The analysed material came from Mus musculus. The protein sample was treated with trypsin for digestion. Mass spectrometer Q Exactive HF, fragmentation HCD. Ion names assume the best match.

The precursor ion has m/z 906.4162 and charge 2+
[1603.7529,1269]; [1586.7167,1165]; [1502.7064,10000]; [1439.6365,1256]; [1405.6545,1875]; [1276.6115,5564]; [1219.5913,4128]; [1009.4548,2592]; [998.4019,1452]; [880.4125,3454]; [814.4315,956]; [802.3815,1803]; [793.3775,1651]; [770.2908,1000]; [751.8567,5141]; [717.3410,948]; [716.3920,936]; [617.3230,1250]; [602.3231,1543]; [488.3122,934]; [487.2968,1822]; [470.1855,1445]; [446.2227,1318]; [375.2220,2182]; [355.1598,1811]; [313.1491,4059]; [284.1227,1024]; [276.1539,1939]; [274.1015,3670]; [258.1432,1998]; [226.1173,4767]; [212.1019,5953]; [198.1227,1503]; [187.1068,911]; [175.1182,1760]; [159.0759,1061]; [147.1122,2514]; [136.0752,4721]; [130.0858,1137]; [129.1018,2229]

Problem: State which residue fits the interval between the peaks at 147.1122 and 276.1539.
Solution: The gap amounts to 129.0417; the matching residue is glutamate (E) at residue mass 129.0426.

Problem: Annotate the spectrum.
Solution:
mz,ion
147.11,y(1)
276.15,y(2)
375.22,y(3)
814.43,y(6)
1586.72,y(14)
226.12,b(2)
355.16,b(3)
470.19,b(4)
770.29,b(8)
998.40,b(10)
129.10,y(1)-H2O
130.09,y(1)-NH3
258.14,y(2)-H2O
198.12,a(2)
136.08,Imm-Y

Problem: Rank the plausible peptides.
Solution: {"PQEDGGADIDYYIVEK": 0.99}

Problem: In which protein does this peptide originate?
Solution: Titin (Ttn, A2ASS6), residues 27696 to 27711.

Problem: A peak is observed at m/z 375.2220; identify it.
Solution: The signal at m/z 375.2220 corresponds to y(3), namely the last 3 residues (VEK), charge 1+.